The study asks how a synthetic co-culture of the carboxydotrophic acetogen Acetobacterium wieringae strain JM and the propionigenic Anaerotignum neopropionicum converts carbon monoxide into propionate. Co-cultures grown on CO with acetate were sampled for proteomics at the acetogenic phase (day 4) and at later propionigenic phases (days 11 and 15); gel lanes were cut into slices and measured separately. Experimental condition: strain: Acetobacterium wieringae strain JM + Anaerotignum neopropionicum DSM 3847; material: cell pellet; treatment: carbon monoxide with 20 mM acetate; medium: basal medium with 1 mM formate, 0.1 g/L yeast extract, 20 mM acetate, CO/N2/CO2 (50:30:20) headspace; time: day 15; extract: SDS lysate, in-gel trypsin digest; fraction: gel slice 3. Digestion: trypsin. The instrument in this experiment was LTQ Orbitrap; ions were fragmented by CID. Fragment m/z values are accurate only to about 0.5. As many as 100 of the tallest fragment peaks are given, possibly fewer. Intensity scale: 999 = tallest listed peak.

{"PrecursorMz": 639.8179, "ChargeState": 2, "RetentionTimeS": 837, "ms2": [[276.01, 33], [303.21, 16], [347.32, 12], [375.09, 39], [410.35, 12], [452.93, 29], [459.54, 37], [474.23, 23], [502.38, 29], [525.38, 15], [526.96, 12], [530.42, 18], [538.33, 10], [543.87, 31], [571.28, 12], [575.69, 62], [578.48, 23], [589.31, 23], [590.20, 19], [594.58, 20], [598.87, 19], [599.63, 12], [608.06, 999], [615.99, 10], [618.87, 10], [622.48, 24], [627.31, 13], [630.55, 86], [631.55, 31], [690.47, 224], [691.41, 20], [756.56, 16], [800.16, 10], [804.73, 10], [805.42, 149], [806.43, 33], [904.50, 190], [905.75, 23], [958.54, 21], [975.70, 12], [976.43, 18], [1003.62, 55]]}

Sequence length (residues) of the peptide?
12 residues.

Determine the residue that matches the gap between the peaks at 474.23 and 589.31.
The peaks are 115.08 apart, matching aspartate (D) with residue mass 115.03.

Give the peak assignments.
459.54 is y4, 690.47 is y6 +C(+57.02)A, 805.42 is y7 +D, 904.50 is y8 +V, 452.93 is y8++, 1003.62 is y9 +V, 502.38 is y9++, 276.01 is b3 +GAM(+15.99), 375.09 is b4 +V, 474.23 is b5 +V, 589.31 is b6 +D, 958.54 is b10-H2O, 630.55 is parent-H2O++, 691.41 is y6 isotope, 806.43 is y7 isotope

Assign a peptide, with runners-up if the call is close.
- GAM(+15.99)VVDC(+57.02)AGVKR 99%